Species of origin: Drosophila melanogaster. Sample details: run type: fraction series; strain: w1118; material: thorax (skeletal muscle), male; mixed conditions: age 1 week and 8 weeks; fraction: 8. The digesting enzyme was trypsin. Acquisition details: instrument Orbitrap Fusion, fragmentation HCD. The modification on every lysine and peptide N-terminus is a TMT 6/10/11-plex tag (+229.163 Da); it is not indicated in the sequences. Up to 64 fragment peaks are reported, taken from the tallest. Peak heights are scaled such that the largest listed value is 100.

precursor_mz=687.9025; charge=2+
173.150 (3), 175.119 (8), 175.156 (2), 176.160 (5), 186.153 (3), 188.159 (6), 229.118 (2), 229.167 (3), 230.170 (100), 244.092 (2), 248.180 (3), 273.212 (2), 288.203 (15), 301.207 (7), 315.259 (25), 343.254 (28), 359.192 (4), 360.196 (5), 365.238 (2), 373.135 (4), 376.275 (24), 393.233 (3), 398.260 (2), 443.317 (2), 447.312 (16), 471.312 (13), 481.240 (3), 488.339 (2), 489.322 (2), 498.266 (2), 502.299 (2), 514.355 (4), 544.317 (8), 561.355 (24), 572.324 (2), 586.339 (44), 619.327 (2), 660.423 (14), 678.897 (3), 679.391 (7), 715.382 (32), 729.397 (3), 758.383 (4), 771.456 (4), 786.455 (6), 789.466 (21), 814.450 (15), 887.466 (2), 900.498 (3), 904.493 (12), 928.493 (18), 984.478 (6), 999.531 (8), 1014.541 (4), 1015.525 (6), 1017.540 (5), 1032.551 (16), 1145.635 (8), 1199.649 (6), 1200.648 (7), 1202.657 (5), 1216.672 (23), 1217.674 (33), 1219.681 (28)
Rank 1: IQDEVNAK, near certain, 99%
Molecular formula: C54[13C]8H105N13[15N]2O19; Precursor mass error: -1.1 ppm; Intensity explained: 67%; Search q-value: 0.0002; Neutral mass: 1373.790 Da; Order not fixed by the main ion series: none
Peaks accounted for:
173.150 3 ?
175.119 8 ?
175.156 2 ?
176.160 5 ?
186.153 3 ?
188.159 6 ?
229.118 2 int(EV)
229.167 3 ?
230.170 100 tag ion
244.092 2 int(QD)
248.180 3 ?
273.212 2 ?
288.203 15 ?
301.207 7 ?
315.259 25 a1
343.254 28 b1
359.192 4 ?
360.196 5 ?
365.238 2 ?
373.135 4 int(QDE)
376.275 24 y1
393.233 3 ?
398.260 2 ?
443.317 2 a2
447.312 16 y2
471.312 13 b2
481.240 3 ?
488.339 2 ?
489.322 2 ?
498.266 2 ?
502.299 2 ?
514.355 4 ?
544.317 8 ?
561.355 24 y3
572.324 2 ?
586.339 44 b3
619.327 2 ?
660.423 14 y4
678.897 3 precursor-H2O++
679.391 7 precursor-NH3++
715.382 32 b4
729.397 3 ?
758.383 4 ?
771.456 4 y5-H2O
786.455 6 a5
789.466 21 y5
814.450 15 b5
887.466 2 y6-NH3
900.498 3 a6
904.493 12 y6
928.493 18 b6
984.478 6 ?
999.531 8 b7
1014.541 4 y7-H2O
1015.525 6 y7-NH3
1017.540 5 ?
1032.551 16 y7
1145.635 8 ?
1199.649 6 ?
1200.648 7 ?
1202.657 5 ?
1216.672 23 ?
1217.674 33 ?
1219.681 28 ?